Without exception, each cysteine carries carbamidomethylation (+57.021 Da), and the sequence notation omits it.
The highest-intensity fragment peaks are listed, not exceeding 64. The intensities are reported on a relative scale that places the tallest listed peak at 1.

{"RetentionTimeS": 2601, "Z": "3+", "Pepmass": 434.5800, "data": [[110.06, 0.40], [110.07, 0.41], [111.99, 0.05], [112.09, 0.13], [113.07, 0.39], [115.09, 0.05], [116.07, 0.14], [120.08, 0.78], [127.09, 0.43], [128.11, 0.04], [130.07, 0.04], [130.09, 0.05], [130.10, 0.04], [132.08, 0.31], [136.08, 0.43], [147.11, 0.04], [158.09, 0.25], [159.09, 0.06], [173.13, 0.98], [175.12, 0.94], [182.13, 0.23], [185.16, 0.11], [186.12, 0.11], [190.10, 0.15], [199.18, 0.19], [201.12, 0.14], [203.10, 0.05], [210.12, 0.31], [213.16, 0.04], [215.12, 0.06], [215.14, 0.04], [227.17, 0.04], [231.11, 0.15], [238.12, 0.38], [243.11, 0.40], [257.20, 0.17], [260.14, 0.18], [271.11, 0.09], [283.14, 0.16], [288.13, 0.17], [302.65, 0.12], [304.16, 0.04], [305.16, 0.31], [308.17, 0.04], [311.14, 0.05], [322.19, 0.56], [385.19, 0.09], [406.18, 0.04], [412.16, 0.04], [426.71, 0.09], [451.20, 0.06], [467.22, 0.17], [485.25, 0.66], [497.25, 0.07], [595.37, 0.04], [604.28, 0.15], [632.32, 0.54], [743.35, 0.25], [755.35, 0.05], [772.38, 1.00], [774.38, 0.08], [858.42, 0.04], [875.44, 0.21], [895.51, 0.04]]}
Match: SLLITGIHYER
Posterior probability: 99%
Modified residues: none; Elemental formula: C59H96N16O17; Monoisotopic mass: 1300.7139 Da; Precursor mass error: +3.2 ppm; Explained intensity: 30%; Cleavages seen: 7 of 10; Protein match: GTP cyclohydrolase 1 type 2 homolog (nif3, S6A1X0); Residues: 90-100; Order not fixed by the main ion series: S1-L2, G6-I7
Annotation: {"110.07": "immonium H", "112.09": "immonium R-NH3", "136.08": "immonium Y", "158.09": "y1-NH3", "173.13": "a2", "175.12": "y1", "201.12": "b2", "302.65": "y4++", "304.16": "y2", "308.17": "GIH internal", "467.22": "y3", "604.28": "y4", "774.38": "y6", "858.42": "y7-NH3", "875.44": "y7"}

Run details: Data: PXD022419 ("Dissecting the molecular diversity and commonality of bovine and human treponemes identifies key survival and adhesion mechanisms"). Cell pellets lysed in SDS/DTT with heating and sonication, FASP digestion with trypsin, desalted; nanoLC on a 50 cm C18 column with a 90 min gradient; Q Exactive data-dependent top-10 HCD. The peptides come from proteins digested with trypsin. The mass spectrometer used for acquisition was Q Exactive.